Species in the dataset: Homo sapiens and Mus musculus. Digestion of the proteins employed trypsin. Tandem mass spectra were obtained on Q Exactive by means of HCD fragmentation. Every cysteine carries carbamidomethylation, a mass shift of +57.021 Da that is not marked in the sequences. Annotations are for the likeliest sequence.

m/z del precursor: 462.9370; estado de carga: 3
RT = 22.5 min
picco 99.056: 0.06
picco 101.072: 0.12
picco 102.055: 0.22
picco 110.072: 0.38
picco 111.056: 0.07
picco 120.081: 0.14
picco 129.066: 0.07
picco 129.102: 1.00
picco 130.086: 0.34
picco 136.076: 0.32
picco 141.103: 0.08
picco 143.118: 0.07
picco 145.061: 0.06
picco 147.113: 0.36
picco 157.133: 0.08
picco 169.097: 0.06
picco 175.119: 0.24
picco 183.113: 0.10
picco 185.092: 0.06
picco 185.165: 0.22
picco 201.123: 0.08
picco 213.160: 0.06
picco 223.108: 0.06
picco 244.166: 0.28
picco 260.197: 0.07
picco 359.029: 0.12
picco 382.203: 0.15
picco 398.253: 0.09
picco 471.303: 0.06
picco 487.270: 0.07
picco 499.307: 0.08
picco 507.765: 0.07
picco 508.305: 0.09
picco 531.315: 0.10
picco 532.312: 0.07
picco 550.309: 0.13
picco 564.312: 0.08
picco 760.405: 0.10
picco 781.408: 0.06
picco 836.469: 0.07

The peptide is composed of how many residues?
11 residues.

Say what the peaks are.
147.113: y1+
260.197: y2+
760.405: y6+
398.253: b3+
499.307: b4+
507.765: b8++
564.312: b9++
129.102: y1-H2O+
130.086: y1-NH3+
550.309: y9-H2O++
471.303: a4+
101.072: imm Q
102.055: imm E

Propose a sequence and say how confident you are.
1. RLQTKEEELLK (prob. 0.99)

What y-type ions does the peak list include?
y1, y2 and y6.